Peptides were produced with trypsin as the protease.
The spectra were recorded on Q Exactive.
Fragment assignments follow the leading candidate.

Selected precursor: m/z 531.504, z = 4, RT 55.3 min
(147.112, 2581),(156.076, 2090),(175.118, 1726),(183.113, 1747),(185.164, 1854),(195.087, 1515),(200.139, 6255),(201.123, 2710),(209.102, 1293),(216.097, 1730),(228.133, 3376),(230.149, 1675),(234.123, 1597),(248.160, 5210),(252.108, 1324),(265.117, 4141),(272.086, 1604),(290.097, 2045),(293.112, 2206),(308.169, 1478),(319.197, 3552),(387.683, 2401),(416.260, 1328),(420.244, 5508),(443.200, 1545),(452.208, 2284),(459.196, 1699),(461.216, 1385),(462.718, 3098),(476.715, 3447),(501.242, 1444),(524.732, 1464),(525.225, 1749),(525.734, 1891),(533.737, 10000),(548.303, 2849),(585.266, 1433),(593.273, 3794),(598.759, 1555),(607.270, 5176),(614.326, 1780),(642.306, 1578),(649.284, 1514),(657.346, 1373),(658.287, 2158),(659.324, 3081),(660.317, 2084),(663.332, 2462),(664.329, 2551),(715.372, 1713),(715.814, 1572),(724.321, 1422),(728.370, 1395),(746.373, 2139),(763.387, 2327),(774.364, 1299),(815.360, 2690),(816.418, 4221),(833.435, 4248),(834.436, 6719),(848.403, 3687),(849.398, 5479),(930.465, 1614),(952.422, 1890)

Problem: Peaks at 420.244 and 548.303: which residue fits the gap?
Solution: A difference of 128.059 is observed; it matches glutamine (Q), residue mass 128.059.

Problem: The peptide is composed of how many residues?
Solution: The peptide is 18 residues long.

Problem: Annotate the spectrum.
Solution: b(9)++ (533.737); y(4)+ (420.244); y(2)+ (248.160); b(10)++ (607.270); a(2)+ (265.117); y(3)+ (319.197); b(8)++ (476.715); y(5)+ (548.303); b(7)+ (815.360); y(1)+ (147.112); y(7)+ (763.387); b(2)+ (293.112); b(8)+ (952.422); b(9)-NH3++ (525.225); y(2)-H2O+ (230.149); b(12)-NH3++ (715.814); b(10)-NH3++ (598.759); b(9)-H2O++ (524.732); b(12)++ (724.321)

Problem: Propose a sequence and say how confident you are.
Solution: {"YEGHTLNHNFFSQQTATK": 0.99}